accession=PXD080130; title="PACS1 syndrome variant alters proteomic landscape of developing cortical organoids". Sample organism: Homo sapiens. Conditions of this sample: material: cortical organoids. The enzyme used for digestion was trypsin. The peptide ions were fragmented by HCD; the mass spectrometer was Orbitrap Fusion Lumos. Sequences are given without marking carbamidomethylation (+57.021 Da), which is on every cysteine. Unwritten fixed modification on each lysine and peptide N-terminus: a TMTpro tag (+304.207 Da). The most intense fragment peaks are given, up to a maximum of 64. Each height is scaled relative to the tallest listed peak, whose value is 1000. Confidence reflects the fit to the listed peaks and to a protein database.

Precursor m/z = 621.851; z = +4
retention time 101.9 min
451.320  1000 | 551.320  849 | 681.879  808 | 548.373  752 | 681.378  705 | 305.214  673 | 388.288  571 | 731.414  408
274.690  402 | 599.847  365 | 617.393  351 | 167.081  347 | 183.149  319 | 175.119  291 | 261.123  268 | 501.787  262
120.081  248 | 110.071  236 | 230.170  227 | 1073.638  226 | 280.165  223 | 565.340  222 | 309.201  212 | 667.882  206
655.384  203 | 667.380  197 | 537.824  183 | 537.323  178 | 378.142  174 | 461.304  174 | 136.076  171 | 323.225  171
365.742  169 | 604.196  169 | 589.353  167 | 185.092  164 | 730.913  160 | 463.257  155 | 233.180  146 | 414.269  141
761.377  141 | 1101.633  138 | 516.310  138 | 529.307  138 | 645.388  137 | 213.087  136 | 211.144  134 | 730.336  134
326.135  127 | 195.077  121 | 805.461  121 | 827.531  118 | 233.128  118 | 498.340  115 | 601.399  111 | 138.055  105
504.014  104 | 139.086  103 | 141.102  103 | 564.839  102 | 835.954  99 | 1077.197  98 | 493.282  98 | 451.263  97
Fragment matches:
- y1, 451.320
- b7++, 551.320
- b9++ 13C, 681.879
- y2, 548.373
- b9++, 681.378
- cleaved tag, 305.214
- y2++, 274.690
- b8++, 599.847
- b6++, 501.787
- a7, 1073.638
- y3-H3PO4++, 309.201
- internal-PLS[+79.9663], 378.142
- imm. Y, 136.076
- y4-H3PO4++, 365.742
- b10++, 730.913
- y5++, 463.257
- y5-H3PO4++, 414.269
- b7, 1101.633
- y5-H3PO4, 827.531
- b5++, 451.263
Putative peptide: RSPQQTVPYVVPLS[+79.9663]PK, confident
Elemental formula: C98[13C]14H185N24[15N]4O32P
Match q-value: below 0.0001
Protein's organism: Homo sapiens
Neutral mass: 2483.375 Da
Order taken from the database: R1-Q5, P12-S14